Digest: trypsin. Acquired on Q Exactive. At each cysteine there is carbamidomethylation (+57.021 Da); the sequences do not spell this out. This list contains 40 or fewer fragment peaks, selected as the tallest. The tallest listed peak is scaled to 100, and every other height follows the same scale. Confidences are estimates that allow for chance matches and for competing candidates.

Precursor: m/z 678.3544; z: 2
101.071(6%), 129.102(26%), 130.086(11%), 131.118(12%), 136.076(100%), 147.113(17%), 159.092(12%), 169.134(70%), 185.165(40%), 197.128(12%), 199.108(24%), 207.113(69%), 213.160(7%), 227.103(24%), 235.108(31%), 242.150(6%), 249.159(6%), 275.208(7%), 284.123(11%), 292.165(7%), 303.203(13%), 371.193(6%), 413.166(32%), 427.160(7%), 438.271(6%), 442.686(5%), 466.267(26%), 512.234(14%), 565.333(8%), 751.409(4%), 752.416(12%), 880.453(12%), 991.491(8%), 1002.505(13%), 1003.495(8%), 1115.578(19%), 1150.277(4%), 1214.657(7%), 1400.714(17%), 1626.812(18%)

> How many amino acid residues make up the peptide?
It contains 11 residues.

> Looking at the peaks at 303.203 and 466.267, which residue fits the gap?
The residue mass of tyrosine (Y) is 163.063, which matches the gap of 163.064.

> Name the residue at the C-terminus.
Lysine (K)

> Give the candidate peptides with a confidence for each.
AYLQEWVYGVK
ID confidence: confident, 99%

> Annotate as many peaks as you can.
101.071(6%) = imm. Q, 129.102(26%) = y1-H2O, 130.086(11%) = y1-NH3, 131.118(12%) = ?, 136.076(100%) = imm. Y, 147.113(17%) = y1, 159.092(12%) = imm. W, 169.134(70%) = ?, 185.165(40%) = ?, 197.128(12%) = ?, 199.108(24%) = ?, 207.113(69%) = a2, 213.160(7%) = ?, 227.103(24%) = ?, 235.108(31%) = b2, 242.150(6%) = LQ internal, 249.159(6%) = ?, 275.208(7%) = ?, 284.123(11%) = ?, 292.165(7%) = ?, 303.203(13%) = y3, 371.193(6%) = LQE internal, 413.166(32%) = ?, 427.160(7%) = ?, 438.271(6%) = ?, 442.686(5%) = ?, 466.267(26%) = y4, 512.234(14%) = ?, 565.333(8%) = y5, 751.409(4%) = y6, 752.416(12%) = ?, 880.453(12%) = y7, 991.491(8%) = y8-NH3, 1002.505(13%) = ?, 1003.495(8%) = ?, 1115.578(19%) = ?, 1150.277(4%) = ?, 1214.657(7%) = ?, 1400.714(17%) = ?, 1626.812(18%) = ?
Likely co-fragmented peptide: VLPVPEGEVLSYQWYKK (3+), giving 213.160 (b2), 275.208 (y2), 438.271 (y3), 1002.505 (y7), 1214.657 (y9), 1400.714 (y11), 1626.812 (y13)